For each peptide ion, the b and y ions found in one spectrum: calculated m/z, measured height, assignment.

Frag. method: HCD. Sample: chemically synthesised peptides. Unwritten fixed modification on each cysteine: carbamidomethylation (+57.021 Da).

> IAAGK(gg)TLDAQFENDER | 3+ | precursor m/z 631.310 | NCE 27
175.119[7.0] [y1]
185.128[67.0] [b2]
256.166[9.0] [b3]
304.162[31.0] [y2]
405.175[13.0] [y6^2]
419.188[7.0] [y3]
442.745[3.0] [b8^2]
469.204[3.0] [y7^2]
478.264[3.0] [b9^2]
504.723[2.0] [y8^2]
533.231[30.0] [y4]
542.293[6.0] [b10^2]
555.325[8.0] [b5]
618.778[2.0] [y10^2]
656.373[7.0] [b6]
662.274[55.0] [y5]
669.302[2.0] [y11^2]
680.349[2.0] [b12^2]
769.457[6.0] [b7]
790.371[10.0] [y12^2]
809.342[100.0] [y6]
818.882[22.0] [y13^2]
854.400[81.0] [y14^2]
884.484[10.0] [b8]
889.919[49.0] [y15^2]
937.401[24.0] [y7]
955.521[11.0] [b9]
1008.438[21.0] [y8]
1083.579[12.0] [b10]
1123.465[26.0] [y9]
1236.549[14.0] [y10]
1337.597[19.0] [y11]

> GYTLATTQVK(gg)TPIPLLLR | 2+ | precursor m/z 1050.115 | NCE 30
175.119[16.0] [y1]
221.092[8.0] [b2]
288.203[10.0] [y2]
322.140[48.0] [b3]
401.287[11.0] [y3]
435.224[12.0] [b4]
506.261[17.0] [b5]
514.371[3.0] [y4]
607.309[12.0] [b6]
611.424[86.0] [y5]
632.411[3.0] [y10^2]
708.356[4.0] [b7]
724.508[2.0] [y6]
746.964[5.0] [y12^2]
797.488[7.0] [y13^2]
821.561[98.0] [y7]
833.007[9.0] [y14^2]
836.415[6.0] [b8]
889.549[5.0] [y15^2]
922.608[84.0] [y8]
935.483[11.0] [b9]
940.072[4.0] [y16^2]
1164.746[100.0] [y9]
1177.621[10.0] [b10]
1263.815[50.0] [y10]
1278.669[7.0] [b11]
1391.873[36.0] [y11]
1488.806[4.0] [b13]
1492.921[34.0] [y12]
1593.969[30.0] [y13]
1665.006[17.0] [y14]

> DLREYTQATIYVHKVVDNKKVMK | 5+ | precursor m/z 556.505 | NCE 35
147.113[76.0] [y1]
229.118[28.0] [b2]
253.162[6.0] [y4^2]
278.153[29.0] [y2]
339.166[5.0] [b5^2]
374.231[25.0] [y6^2]
377.222[17.0] [y3]
385.219[18.0] [b3]
389.690[25.0] [b6^2]
442.596[13.0] [y11^3]
453.719[6.0] [b7^2]
481.279[6.0] [y8^2]
489.238[7.0] [b8^2]
505.317[15.0] [y4]
514.262[53.0] [b4]
529.973[30.0] [y13^3]
530.813[9.0] [y9^2]
567.668[26.0] [y14^3]
594.860[25.0] [y10^2]
601.350[18.0] [y15^3]
625.029[8.0] [y16^3]
663.390[77.0] [y11^2]
677.325[68.0] [b5]
712.924[37.0] [y12^2]
747.455[14.0] [y6]
778.373[39.0] [b6]
794.456[100.0] [y13^2]
850.998[26.0] [y14^2]
862.482[13.0] [y7]
901.521[11.0] [y15^2]
906.432[18.0] [b7]
961.550[24.0] [y8]
1060.618[23.0] [y9]
1188.713[10.0] [y10]

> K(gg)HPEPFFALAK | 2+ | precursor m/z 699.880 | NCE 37
147.113[32.0] [y1]
218.150[35.0] [y2]
331.234[12.0] [y3]
380.204[100.0] [b2]
402.271[15.0] [y4]
425.714[6.0] [b6^2]
477.257[4.0] [b3]
499.248[11.0] [b7^2]
534.767[11.0] [b8^2]
549.340[12.0] [y5]
578.811[4.0] [y10^2]
591.309[3.0] [b9^2]
606.299[19.0] [b4]
696.408[3.0] [y6]
703.352[2.0] [b5]
793.461[46.0] [y7]
850.421[24.0] [b6]
922.503[5.0] [y8]
997.489[15.0] [b7]
1019.556[48.0] [y9]
1068.526[42.0] [b8]
1156.615[2.0] [y10]
1181.610[6.0] [b9]
1252.647[3.0] [b10]

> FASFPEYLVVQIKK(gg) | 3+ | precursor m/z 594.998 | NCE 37
219.113[45.0] [b2]
261.156[4.0] [y1]
306.145[17.0] [b3]
365.235[4.0] [y5^2]
389.251[96.0] [y2]
453.213[4.0] [b4]
502.335[59.0] [y3]
630.393[52.0] [y4]
665.890[9.0] [y10^2]
679.309[17.0] [b6]
729.462[100.0] [y5]
739.424[2.0] [y11^2]
828.530[63.0] [y6]
842.372[10.0] [b7]
941.614[25.0] [y7]
955.456[5.0] [b8]
1104.678[20.0] [y8]
1233.720[7.0] [y9]
1330.773[9.0] [y10]

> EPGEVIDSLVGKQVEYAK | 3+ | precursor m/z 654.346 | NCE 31
147.113[17.0] [y1]
218.150[19.0] [y2]
227.103[2.0] [b2]
284.124[3.0] [b3]
381.213[18.0] [y3]
433.243[2.0] [y7^2]
461.753[9.0] [y8^2]
510.256[10.0] [y4]
511.287[11.0] [y9^2]
567.830[4.0] [y10^2]
609.324[9.0] [y5]
611.346[43.0] [y11^2]
668.859[56.0] [y12^2]
725.401[100.0] [y13^2]
726.391[26.0] [b14^2]
737.383[11.0] [y6]
774.935[67.0] [y14^2]
839.457[6.0] [y15^2]
865.478[6.0] [y7]
867.967[24.0] [y16^2]
916.494[2.0] [y17^2]
922.499[57.0] [y8]
1021.568[29.0] [y9]
1134.652[4.0] [y10]
1221.684[6.0] [y11]
1336.711[8.0] [y12]

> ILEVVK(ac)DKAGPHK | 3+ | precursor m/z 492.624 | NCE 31
147.113[8.0] [y1]
227.175[29.0] [b2]
284.172[3.0] [y2]
356.218[6.0] [b3]
381.224[4.0] [y3]
438.246[15.0] [y4]
461.759[22.0] [y8^2]
509.283[12.0] [y5]
511.293[48.0] [y9^2]
560.827[42.0] [y10^2]
625.349[100.0] [y11^2]
637.378[11.0] [y6]
681.891[69.0] [y12^2]
752.405[27.0] [y7]
922.510[31.0] [y8]
1021.579[21.0] [y9]
1120.647[5.0] [y10]

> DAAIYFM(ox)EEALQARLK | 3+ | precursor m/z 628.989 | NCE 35
147.113[25.0] [y1]
187.071[99.0] [b2]
258.108[100.0] [b3]
260.197[13.0] [y2]
371.193[10.0] [b4]
416.298[9.0] [y3]
487.335[15.0] [y4]
529.304[3.0] [y9^2]
602.821[31.0] [y10^2]
615.394[31.0] [y5]
676.356[57.0] [y11^2]
728.478[24.0] [y6]
757.887[92.0] [y12^2]
799.515[28.0] [y7]
814.429[35.0] [y13^2]
849.948[21.0] [y14^2]
928.557[21.0] [y8]
1057.600[22.0] [y9]
1204.635[10.0] [y10]

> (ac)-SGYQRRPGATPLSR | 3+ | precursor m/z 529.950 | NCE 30
175.119[72.0] [y1]
236.648[28.0] [y4^2]
262.151[7.0] [y2]
287.171[5.0] [y5^2]
350.135[9.0] [b3]
375.235[8.0] [y3]
395.701[100.0] [b6^2]
399.727[17.0] [y8^2]
472.288[93.0] [y4]
472.738[6.0] [b8^2]
477.778[30.0] [y9^2]
508.257[18.0] [b9^2]
555.828[4.0] [y10^2]
558.781[75.0] [b10^2]
573.336[28.0] [y5]
607.307[4.0] [b11^2]
634.294[8.0] [b5]
644.373[10.0] [y6]
663.849[74.0] [b12^2]
701.394[16.0] [y7]
707.365[79.0] [b13^2]
798.447[72.0] [y8]

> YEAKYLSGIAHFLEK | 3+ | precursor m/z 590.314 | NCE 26
147.113[16.0] [y1]
276.155[6.0] [y2]
293.113[44.0] [b2]
337.187[17.0] [y5^2]
364.150[7.0] [b3]
372.706[16.0] [y6^2]
389.239[3.0] [y3]
429.248[7.0] [y7^2]
457.758[6.0] [y8^2]
492.245[2.0] [b4]
501.274[14.0] [y9^2]
513.269[3.0] [b9^2]
536.308[24.0] [y4]
557.816[7.0] [y10^2]
617.317[12.0] [b11^2]
639.348[31.0] [y11^2]
655.309[2.0] [b5]
673.367[25.0] [y5]
690.851[7.0] [b12^2]
703.396[25.0] [y12^2]
738.914[100.0] [y13^2]
744.404[42.0] [y6]
747.393[11.0] [b13^2]
768.393[8.0] [b6]
803.435[22.0] [y14^2]
811.914[31.0] [b14^2]
857.488[4.0] [y7]
912.446[26.0] [b8]
914.509[14.0] [y8]
1001.541[15.0] [y9]
1025.530[11.0] [b9]
1096.567[4.0] [b10]
1114.625[6.0] [y10]
1277.689[2.0] [y11]

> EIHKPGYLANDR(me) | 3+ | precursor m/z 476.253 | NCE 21
189.135[9.0] [y1]
243.134[10.0] [b2]
245.124[2.0] [y4^2]
301.666[8.0] [y5^2]
304.162[2.0] [y2]
380.193[7.0] [b3]
383.198[1.0] [y6^2]
413.216[5.0] [b7^2]
418.204[17.0] [y3]
460.235[15.0] [y8^2]
469.758[21.0] [b8^2]
489.242[50.0] [y4]
505.277[7.0] [b9^2]
508.288[2.0] [b4]
524.283[33.0] [y9^2]
592.812[100.0] [y10^2]
602.326[17.0] [y5]
619.812[6.0] [b11^2]
765.389[2.0] [y6]
919.463[16.0] [y8]

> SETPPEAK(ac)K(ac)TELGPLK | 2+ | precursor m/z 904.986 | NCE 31
147.113[2.0] [y1]
217.082[6.0] [b2]
318.130[2.0] [b3]
357.250[4.0] [y3]
414.271[7.0] [y4]
527.355[4.0] [y5]
656.398[2.0] [y6]
697.898[16.0] [y12^2]
746.424[100.0] [y13^2]
757.445[5.0] [y7]
796.948[3.0] [y14^2]
927.551[5.0] [y8]
1097.656[5.0] [y9]
1168.694[6.0] [y10]
1297.736[3.0] [y11]
1394.789[13.0] [y12]
1491.842[5.0] [y13]

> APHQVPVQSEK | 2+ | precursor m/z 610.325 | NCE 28
147.113[2.0] [y1]
169.097[2.0] [b2]
306.156[4.0] [b3]
363.187[2.0] [y3]
434.215[3.0] [b4]
526.280[100.0] [y9^2]
533.283[5.0] [b5]
574.807[8.0] [y10^2]
687.367[12.0] [y6]
786.436[7.0] [y7]
914.494[6.0] [y8]
1051.553[3.0] [y9]